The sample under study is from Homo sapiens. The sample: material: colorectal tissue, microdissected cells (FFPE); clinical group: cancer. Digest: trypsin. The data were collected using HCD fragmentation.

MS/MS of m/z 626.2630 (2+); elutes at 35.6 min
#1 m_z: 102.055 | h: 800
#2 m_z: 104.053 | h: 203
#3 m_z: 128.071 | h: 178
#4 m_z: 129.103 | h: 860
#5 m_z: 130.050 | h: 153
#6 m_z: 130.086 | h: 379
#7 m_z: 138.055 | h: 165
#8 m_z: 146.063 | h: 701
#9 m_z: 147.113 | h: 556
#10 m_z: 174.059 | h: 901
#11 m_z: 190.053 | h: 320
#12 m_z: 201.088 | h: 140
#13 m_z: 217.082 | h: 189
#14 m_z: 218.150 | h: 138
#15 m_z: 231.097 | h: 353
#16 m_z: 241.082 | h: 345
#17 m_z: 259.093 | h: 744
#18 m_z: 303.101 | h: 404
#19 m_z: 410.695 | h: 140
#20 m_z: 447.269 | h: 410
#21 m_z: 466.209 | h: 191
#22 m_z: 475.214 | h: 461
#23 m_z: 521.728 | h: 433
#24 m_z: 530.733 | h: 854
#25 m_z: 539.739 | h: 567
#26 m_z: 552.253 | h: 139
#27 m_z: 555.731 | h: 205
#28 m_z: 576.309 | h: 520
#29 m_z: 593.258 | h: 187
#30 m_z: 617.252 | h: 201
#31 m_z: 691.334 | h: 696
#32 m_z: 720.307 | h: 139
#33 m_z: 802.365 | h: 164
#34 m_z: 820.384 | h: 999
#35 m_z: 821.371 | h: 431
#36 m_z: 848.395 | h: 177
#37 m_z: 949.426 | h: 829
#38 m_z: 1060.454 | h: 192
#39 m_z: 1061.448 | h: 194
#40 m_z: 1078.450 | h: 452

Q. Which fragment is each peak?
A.
y1 147.11
y4 447.27
y5 576.31
y6 691.33
y7 820.38
y7 2+ 410.70
y8 949.43
y8 2+ 475.21
y9 1078.45
y9 2+ 539.74
b1 174.06
b2 303.10
y1-H2O 129.10
y1-NH3 130.09
y7-H2O 802.37
y8-H2O 2+ 466.21
y9-H2O 1060.45
y9-NH3 1061.45
y9-H2O 2+ 530.73
a1 146.06
parent-H2O 2+ 617.25
int(ES) 217.08
int(EE-CO) 231.10
int(EE-H2O) 241.08
int(EE) 259.09
immonium E 102.06
immonium M 104.05

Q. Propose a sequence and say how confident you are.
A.
1. (ac)-MEEEDESRGK (confidence 99%)

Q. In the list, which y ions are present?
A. y1, y4, y5, y6, y7, y8 and y9.

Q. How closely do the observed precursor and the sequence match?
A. Taking 626.2615 as the calculated m/z, the error equals +2.4 ppm.

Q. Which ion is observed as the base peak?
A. m/z 820.384, ion y7, the last 7 residues (EDESRGK), charge 1+.